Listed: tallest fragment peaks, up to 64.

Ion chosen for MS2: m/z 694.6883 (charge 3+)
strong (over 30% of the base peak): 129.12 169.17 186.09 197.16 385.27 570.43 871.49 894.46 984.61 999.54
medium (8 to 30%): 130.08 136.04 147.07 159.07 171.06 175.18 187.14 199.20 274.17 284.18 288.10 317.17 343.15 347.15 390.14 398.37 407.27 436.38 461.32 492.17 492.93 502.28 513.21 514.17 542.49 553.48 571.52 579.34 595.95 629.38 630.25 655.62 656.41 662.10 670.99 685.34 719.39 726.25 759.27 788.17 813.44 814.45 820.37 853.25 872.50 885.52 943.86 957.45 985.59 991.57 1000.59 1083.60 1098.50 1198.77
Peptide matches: {"KYTDAFSADVLGEDGKPLR": "confident"}
PTMs: none
Calculated mass: 2081.0429 Da
Share of listed intensity explained: 49%
Bonds covered: 15 of 18
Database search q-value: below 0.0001
Organism: Mycolicibacterium smegmatis
Identified fragments:
Imm-Y: 136.04
y1: 175.18
b3++: 197.16
b2-H2O: 274.17
y2: 288.10
y3: 385.27
b7++: 407.27
y8++: 436.38
y9++: 492.93
y14+++: 502.28
y10++: 542.49
y5: 570.43
y5 M+1: 571.52
b5: 579.34
y6: 685.34
b6: 726.25
y15++: 788.17
b7: 813.44
y7: 814.45
y8: 871.49
y8 M+1: 872.50
y9: 984.61
y9 M+1: 985.59
b9: 999.54
b9 M+1: 1000.59
y10: 1083.60
b10: 1098.50
y11: 1198.77

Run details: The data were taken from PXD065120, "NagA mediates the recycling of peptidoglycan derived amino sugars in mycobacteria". Sample: Mycolicibacterium smegmatis. Experimental condition: material: whole cells; medium: Middlebrook 7H9; time: mid-exponential phase (OD600 0.8); genotype: nagA deletion mutant. Protease used: trypsin. The mass spectrometer used for acquisition was Orbitrap Fusion. Fragments were measured at unit resolution, so match them within 0.5 m/z.